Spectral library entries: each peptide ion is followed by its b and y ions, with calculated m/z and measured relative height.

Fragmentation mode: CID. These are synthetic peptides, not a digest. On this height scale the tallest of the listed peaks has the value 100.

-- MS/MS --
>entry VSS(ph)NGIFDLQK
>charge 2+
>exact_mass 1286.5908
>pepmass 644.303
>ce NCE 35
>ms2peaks
187.108 / 5 <b(2)+>
275.171 / 19 <y(2)+>
354.106 / 10 <b(3)+>
382.221 / 3 <y(6)++>
388.255 / 59 <y(3)+>
467.753 / 3 <y(8)++>
468.149 / 7 <b(4)+>
503.282 / 90 <y(4)+>
525.170 / 4 <b(5)+>
551.252 / 25 <y(9)++>
594.768 / 100 <y(10)++>
638.255 / 3 <b(6)+>
650.351 / 90 <y(5)+>
763.435 / 36 <y(6)+>
785.323 / 9 <b(7)+>
820.456 / 36 <y(7)+>
900.350 / 26 <b(8)+>
934.499 / 16 <y(8)+>
1013.434 / 5 <b(9)+>
1101.498 / 26 <y(9)+>
1141.493 / 17 <b(10)+>
1188.530 / 5 <y(10)+>

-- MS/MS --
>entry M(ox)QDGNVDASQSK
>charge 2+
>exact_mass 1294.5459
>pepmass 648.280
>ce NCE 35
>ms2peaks
234.145 / 15 <y(2)+>
276.101 / 17 <b(2)+>
362.203 / 11 <y(3)+>
391.128 / 21 <b(3)+>
448.150 / 8 <b(4)+>
449.235 / 47 <y(4)+>
453.220 / 5 <y(9)++>
510.733 / 8 <y(10)++>
520.273 / 52 <y(5)+>
562.193 / 20 <b(5)+>
635.299 / 100 <y(6)+>
661.261 / 21 <b(6)+>
734.368 / 30 <y(7)+>
776.288 / 23 <b(7)+>
847.325 / 15 <b(8)+>
848.411 / 14 <y(8)+>
905.432 / 59 <y(9)+>
934.357 / 5 <b(9)+>
1020.459 / 79 <y(10)+>
1062.416 / 11 <b(10)+>
1148.518 / 3 <y(11)+>
1149.448 / 3 <b(11)+>

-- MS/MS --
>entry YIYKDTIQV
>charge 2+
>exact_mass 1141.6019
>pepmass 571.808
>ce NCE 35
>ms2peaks
246.145 / 9 <y(2)+>
277.155 / 21 <b(2)+>
359.229 / 1 <y(3)+>
440.218 / 6 <b(3)+>
449.239 / 2 <b(7)++>
490.277 / 3 <y(8)++>
513.269 / 100 <b(8)++>
703.398 / 4 <y(6)+>
784.388 / 3 <b(6)+>
866.462 / 46 <y(7)+>
897.472 / 32 <b(7)+>
1025.530 / 7 <b(8)+>

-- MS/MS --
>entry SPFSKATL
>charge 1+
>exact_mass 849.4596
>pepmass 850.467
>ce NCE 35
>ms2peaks
332.160 / 12 <b(3)+>
419.193 / 19 <b(4)+>
432.282 / 7 <y(4)+>
519.314 / 27 <y(5)+>
547.287 / 69 <b(5)+>
618.325 / 100 <b(6)+>
666.382 / 15 <y(6)+>
719.372 / 95 <b(7)+>
763.435 / 3 <y(7)+>

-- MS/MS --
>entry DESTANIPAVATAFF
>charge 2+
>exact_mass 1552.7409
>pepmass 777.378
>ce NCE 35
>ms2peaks
313.155 / 7 <y(2)+>
384.192 / 1 <y(3)+>
485.239 / 3 <y(4)+>
504.194 / 1 <b(5)+>
556.277 / 12 <y(5)+>
618.237 / 4 <b(6)+>
655.345 / 5 <y(6)+>
726.382 / 2 <y(7)+>
731.321 / 69 <b(7)+>
823.435 / 100 <y(8)+>
899.411 / 4 <b(9)+>
936.519 / 7 <y(9)+>
998.479 / 17 <b(10)+>
1050.562 / 5 <y(10)+>
1069.516 / 8 <b(11)+>
1121.599 / 2 <y(11)+>
1170.564 / 3 <b(12)+>
1241.601 / 14 <b(13)+>

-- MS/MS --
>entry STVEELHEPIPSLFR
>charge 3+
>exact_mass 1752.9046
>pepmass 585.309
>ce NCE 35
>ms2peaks
189.087 / 3 <b(2)+>
310.182 / 71 <y(5)++>
322.187 / 2 <y(2)+>
415.250 / 2 <y(7)++>
417.198 / 3 <b(4)+>
435.271 / 4 <y(3)+>
463.217 / 3 <b(8)++>
479.771 / 3 <y(8)++>
511.743 / 23 <b(9)++>
522.303 / 20 <y(4)+>
546.241 / 4 <b(5)+>
548.301 / 6 <y(9)++>
568.285 / 86 <b(10)++>
604.843 / 7 <y(10)++>
616.812 / 1 <b(11)++>
619.356 / 100 <y(5)+>
659.325 / 1 <b(6)+>
660.328 / 2 <b(12)++>
669.364 / 8 <y(11)++>
732.440 / 1 <y(6)+>
733.886 / 31 <y(12)++>
783.420 / 61 <y(13)++>
796.384 / 2 <b(7)+>
829.493 / 5 <y(7)+>
925.426 / 3 <b(8)+>
958.536 / 1 <y(8)+>
1022.479 / 2 <b(9)+>
1135.563 / 24 <b(10)+>

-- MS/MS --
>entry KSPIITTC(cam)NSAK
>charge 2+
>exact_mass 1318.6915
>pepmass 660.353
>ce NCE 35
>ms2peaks
216.134 / 7 <b(2)+>
218.150 / 1 <y(2)+>
419.225 / 3 <y(4)+>
426.271 / 4 <b(4)+>
504.263 / 2 <y(9)++>
508.266 / 1 <b(9)++>
539.355 / 11 <b(5)+>
552.790 / 87 <y(10)++>
579.255 / 11 <y(5)+>
587.300 / 12 <b(11)++>
596.306 / 58 <y(11)++>
640.403 / 5 <b(6)+>
680.303 / 19 <y(6)+>
741.451 / 2 <b(7)+>
781.351 / 80 <y(7)+>
894.435 / 67 <y(8)+>
901.481 / 1 <b(8)+>
1007.519 / 10 <y(9)+>
1015.524 / 1 <b(9)+>
1102.556 / 2 <b(10)+>
1104.572 / 100 <y(10)+>
1173.593 / 16 <b(11)+>
1191.604 / 43 <y(11)+>

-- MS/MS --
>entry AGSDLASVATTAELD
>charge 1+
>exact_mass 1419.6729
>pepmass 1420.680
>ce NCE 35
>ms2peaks
515.246 / 6 <b(6)+>
602.278 / 4 <b(7)+>
701.346 / 13 <b(8)+>
720.341 / 14 <y(7)+>
772.384 / 14 <b(9)+>
819.409 / 9 <y(8)+>
873.431 / 12 <b(10)+>
906.441 / 14 <y(9)+>
974.479 / 19 <b(11)+>
977.479 / 4 <y(10)+>
1045.516 / 14 <b(12)+>
1090.563 / 7 <y(11)+>
1174.559 / 77 <b(13)+>
1205.590 / 4 <y(12)+>
1287.643 / 100 <b(14)+>
1292.622 / 4 <y(13)+>
1349.643 / 3 <y(14)+>

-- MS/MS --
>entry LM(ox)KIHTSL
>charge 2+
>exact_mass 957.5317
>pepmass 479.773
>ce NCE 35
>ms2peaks
219.134 / 15 <y(2)+>
251.657 / 3 <b(4)++>
261.127 / 21 <b(2)+>
320.182 / 12 <y(3)+>
349.713 / 6 <y(6)++>
370.710 / 21 <b(6)++>
389.222 / 9 <b(3)+>
414.226 / 100 <b(7)++>
423.231 / 65 <y(7)++>
457.241 / 38 <y(4)+>
502.306 / 12 <b(4)+>
570.325 / 15 <y(5)+>
639.365 / 29 <b(5)+>
698.420 / 71 <y(6)+>
740.412 / 15 <b(6)+>
827.444 / 6 <b(7)+>
845.455 / 9 <y(7)+>

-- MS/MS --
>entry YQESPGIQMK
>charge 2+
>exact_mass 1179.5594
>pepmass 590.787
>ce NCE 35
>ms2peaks
278.153 / 3 <y(2)+>
292.129 / 41 <b(2)+>
406.212 / 7 <y(3)+>
421.172 / 16 <b(3)+>
508.204 / 15 <b(4)+>
509.255 / 9 <y(9)++>
576.317 / 3 <y(5)+>
673.370 / 42 <y(6)+>
760.402 / 41 <y(7)+>
775.362 / 7 <b(7)+>
889.445 / 100 <y(8)+>
903.421 / 3 <b(8)+>
1034.461 / 3 <b(9)+>